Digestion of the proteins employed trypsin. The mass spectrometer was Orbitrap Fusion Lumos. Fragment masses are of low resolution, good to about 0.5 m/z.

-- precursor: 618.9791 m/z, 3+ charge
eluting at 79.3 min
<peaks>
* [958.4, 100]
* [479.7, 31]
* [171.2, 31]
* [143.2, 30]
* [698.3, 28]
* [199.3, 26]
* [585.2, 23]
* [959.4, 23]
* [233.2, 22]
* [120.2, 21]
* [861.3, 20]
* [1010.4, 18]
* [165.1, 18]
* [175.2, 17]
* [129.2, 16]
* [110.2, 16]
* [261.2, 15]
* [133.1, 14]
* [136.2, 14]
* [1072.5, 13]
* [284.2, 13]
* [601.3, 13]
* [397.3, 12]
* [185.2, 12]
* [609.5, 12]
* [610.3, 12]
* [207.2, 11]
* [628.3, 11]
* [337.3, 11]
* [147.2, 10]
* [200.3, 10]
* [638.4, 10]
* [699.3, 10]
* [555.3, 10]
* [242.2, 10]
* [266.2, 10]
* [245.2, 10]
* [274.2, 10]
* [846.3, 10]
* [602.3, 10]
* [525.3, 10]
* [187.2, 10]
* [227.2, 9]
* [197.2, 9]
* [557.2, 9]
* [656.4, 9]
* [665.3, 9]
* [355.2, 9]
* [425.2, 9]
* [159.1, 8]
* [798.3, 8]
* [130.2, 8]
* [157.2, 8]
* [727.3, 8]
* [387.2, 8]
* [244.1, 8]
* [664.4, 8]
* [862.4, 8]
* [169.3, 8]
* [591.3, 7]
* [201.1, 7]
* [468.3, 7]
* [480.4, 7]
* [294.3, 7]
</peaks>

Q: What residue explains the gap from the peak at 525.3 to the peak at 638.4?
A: Measured gap 113.1 versus residue mass 113.1: a match to leucine or isoleucine (L/I).

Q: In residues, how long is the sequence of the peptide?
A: 16 residues.

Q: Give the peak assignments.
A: 175.2: y1 +R | 425.2: y3 +SY | 585.2: y4 +C[+57.0215] | 698.3: y5 +L | 861.3: y6 +Y | 958.4: y7 +P | 479.7: y7^2 | 609.5: y9^2 +C[+57.0215]V | 171.2: b2 +AV | 242.2: b3 +A | 525.3: b6 +PSV | 638.4: b7 +L | 798.3: b8 +C[+57.0215] | 157.2: y1-H2O | 143.2: a2 | 136.2: Y immonium | 699.3: y5 iso1 | 862.4: y6 iso1 | 959.4: y7 iso1

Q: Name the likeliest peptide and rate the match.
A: AVAPSVLC[+57.0215]VPYLC[+57.0215]SYR
Reliability: 99%
Alternative assignments: none found

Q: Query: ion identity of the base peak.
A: m/z 958.4, ion y7, the last 7 residues (PYLCSYR), charge 1+.